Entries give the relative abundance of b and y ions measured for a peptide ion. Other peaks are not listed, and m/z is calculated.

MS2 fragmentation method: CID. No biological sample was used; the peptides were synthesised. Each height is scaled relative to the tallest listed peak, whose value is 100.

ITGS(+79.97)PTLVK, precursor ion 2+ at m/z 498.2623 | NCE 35
147.113 3 y1
215.139 33 b2
246.181 9 y2
272.160 2 b3
359.265 4 y3
391.196 2 y7++
439.159 3 b4
441.720 18 y8++
460.313 2 y4
557.366 21 y5
637.259 2 b6
724.364 2 y6
750.343 3 b7
781.386 100 y7
849.412 6 b8
882.433 32 y8

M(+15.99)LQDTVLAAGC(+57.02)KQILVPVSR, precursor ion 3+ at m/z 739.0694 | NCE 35
261.127 7 b2
262.151 1 y2
389.185 9 b3
456.287 2 y8++
458.272 36 y4
504.212 7 b4
520.335 3 y9++
557.341 27 y5
600.350 3 y10++
605.260 6 b5
628.861 19 y11++
652.820 4 b12++
664.379 21 y12++
670.425 46 y6
699.898 28 y13++
704.328 9 b6
716.850 28 b13++
756.440 33 y14++
773.392 27 b14++
783.509 15 y7
805.974 20 y15++
817.412 6 b7
829.934 19 b15++
856.498 23 y16++
879.468 14 b16++
888.450 8 b8
911.567 8 y8
914.011 65 y17++
927.994 2 b17++
959.487 8 b9
978.041 100 y18++
1034.583 10 y19++
1039.662 5 y9
1176.539 2 b11
1304.634 2 b12

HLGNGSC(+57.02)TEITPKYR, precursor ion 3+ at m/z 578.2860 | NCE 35
251.150 22 b2
282.169 6 y4++
283.638 1 b6++
308.172 1 b3
332.692 4 y5++
338.182 3 y2
389.235 5 y6++
422.215 2 b4
453.756 2 y7++
466.277 2 y3
479.236 4 b5
504.280 5 y8++
535.240 2 b10++
563.330 43 y4
566.268 12 b6
627.811 2 y10++
634.290 3 b12++
656.322 4 y11++
664.378 28 y5
713.343 7 y12++
726.299 5 b7
741.854 100 y13++
777.462 18 y6
779.870 1 b14++
798.396 35 y14++
827.346 3 b8
906.504 5 y7
956.389 12 b9
1007.552 4 y8
1069.473 3 b10
1170.521 1 b11

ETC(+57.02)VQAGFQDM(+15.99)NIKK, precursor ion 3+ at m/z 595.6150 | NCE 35
382.702 3 y6++
520.266 3 y8++
548.776 31 y9++
584.295 53 y10++
648.324 100 y11++
649.370 18 y5
697.858 33 y12++
777.874 15 y13++

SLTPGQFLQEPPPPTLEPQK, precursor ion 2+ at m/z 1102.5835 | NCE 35
372.224 4 y3
501.267 1 y4
731.372 2 b7
812.451 3 y7
844.456 3 b8
909.504 22 y8
952.002 100 y17++
972.515 5 b9
1002.525 30 y18++
1006.557 15 y9
1198.610 3 b11
1232.652 13 y11
1295.663 2 b12
1360.711 7 y12
1473.795 7 y13
1620.863 5 y14
1703.900 2 b16
1832.943 7 b17

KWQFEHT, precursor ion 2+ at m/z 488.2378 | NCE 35
257.124 13 y2
267.121 3 y4++
315.182 10 b2
360.179 1 b5++
386.167 5 y3
424.190 4 y6++
428.709 93 b6++
443.240 10 b3
533.235 21 y4
590.309 8 b4
661.294 23 y5
719.351 39 b5
847.373 100 y6
856.410 10 b6